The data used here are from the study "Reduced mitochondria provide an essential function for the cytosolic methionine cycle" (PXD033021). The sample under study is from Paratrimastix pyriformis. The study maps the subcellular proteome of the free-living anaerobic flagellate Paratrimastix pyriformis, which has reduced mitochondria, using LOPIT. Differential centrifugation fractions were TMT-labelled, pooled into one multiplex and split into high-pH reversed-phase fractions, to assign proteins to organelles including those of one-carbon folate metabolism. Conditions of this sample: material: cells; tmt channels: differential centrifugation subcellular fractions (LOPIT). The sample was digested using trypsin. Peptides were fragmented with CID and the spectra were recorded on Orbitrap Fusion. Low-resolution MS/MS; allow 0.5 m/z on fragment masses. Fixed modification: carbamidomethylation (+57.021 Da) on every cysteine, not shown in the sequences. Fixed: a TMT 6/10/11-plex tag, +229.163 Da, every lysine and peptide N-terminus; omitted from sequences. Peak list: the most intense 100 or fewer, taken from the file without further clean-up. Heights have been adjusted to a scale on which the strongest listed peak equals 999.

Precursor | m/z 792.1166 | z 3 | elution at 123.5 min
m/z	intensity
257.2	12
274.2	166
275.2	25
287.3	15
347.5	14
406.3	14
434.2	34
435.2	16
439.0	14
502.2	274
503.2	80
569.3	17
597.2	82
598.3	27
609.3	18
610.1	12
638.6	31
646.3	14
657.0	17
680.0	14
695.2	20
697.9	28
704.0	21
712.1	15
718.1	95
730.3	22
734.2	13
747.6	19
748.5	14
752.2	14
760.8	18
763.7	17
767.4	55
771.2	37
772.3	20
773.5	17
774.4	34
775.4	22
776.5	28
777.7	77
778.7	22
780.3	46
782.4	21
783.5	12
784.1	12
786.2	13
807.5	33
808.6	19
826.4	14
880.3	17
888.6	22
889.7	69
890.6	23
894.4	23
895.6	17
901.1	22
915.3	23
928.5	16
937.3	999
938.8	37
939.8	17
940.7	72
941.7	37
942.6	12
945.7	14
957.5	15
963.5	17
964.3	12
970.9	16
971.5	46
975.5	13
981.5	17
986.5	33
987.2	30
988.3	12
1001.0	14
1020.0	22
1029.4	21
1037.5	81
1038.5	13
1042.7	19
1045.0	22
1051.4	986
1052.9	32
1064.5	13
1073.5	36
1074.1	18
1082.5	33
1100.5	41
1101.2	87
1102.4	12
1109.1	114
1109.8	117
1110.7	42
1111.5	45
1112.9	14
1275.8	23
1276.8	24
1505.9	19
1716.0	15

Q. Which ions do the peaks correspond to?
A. y_2 274.2; y_4 502.2; y_6 730.3; y_16^2+ 889.7; y_18^2+ 1045.0; b_2 434.2; b_3 597.2; b_5 807.5; b_6 894.4; b_8 1082.5; b_11^2+ 718.1; b_15^2+ 937.3; b_16^2+ 986.5; b_17^2+ 1051.4; b_18^2+ 1100.5; y_4 M+1 503.2; b_5 M+1 808.6; b_6 M+1 895.6

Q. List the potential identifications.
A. GFYPISSTPVRPILDVEVR
Est. probability: 99%

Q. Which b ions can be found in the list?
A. b2, b3, b5, b6, b8, b11, b15, b16, b17 and b18.